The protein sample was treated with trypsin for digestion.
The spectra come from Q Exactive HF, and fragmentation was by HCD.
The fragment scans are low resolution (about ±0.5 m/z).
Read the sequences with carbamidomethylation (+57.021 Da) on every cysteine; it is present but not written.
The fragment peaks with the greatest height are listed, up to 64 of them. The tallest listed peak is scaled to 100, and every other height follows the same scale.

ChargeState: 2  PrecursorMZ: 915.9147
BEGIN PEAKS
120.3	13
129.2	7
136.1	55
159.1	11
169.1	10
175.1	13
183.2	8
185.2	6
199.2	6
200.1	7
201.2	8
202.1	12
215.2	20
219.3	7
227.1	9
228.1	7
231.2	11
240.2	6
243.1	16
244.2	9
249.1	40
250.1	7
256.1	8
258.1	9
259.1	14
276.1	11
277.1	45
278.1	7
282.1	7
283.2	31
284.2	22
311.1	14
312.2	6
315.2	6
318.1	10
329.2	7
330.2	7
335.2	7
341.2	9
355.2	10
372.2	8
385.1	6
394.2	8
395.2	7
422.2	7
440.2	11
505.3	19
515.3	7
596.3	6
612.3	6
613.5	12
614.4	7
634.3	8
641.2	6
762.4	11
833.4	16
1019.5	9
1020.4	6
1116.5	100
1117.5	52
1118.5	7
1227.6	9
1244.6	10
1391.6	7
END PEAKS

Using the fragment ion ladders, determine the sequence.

Neutral mass 1829.815 Da (precursor m/z 915.9147, 2+).

y ladder from the C-terminus, baseline water + proton = 19.018:
y1 175.1: +156.1 = R
y2 335.2: +160.1 = C(+57.02)
y4 505.3: +170.1 = a gap (could be A + V, or G + L/I, in either order)
y5 634.3: +129.0 = E
y6 762.4: +128.1 = K/Q
y7 833.4: +71.0 = A
y8 1019.5: +186.1 = W
y9 1116.5: +97.0 = P
y10 1244.6: +128.1 = K/Q
y11 1391.6: +147.0 = F
Gap from the last y ion to MH+: 439.2 = a stretch that the mass alone does not identify

From the N-terminus, the b series, with one proton (1.007) as its origin:
b2 277.1: +276.1 = a gap (could be E + F, or E + M(+15.99), or L/I + Y, in either order)
b3 440.2: +163.1 = Y

Putting the steps together: {276.1}YF(K/Q)PWA(K/Q)E{170.1}CR. This is not a full sequence.

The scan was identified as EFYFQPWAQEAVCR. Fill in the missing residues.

EF weighs 276.111, for the gap of 276.1.
AV weighs 170.106, for the gap of 170.1.
Peptide mass: 1829.820 Da (calculated).

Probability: 99%
Identified fragments:
* 1116.5 = y9+
* 136.1 = Y immonium
* 1117.5 = y9+ isotope
* 277.1 = b2+
* 249.1 = a2+
* 505.3 = y4+
* 833.4 = y7+
* 259.1 = b2-H2O+
* 120.3 = F immonium
* 175.1 = y1+
* 159.1 = W immonium
* 762.4 = y6+
* 440.2 = b3+
* 1244.6 = y10+
* 318.1 = y2-NH3+
* 1227.6 = y10-NH3+
* 1019.5 = y8+
* 634.3 = y5+
* 1391.6 = y11+
* 422.2 = b3-H2O+
* 335.2 = y2+
* 1020.4 = y8+ isotope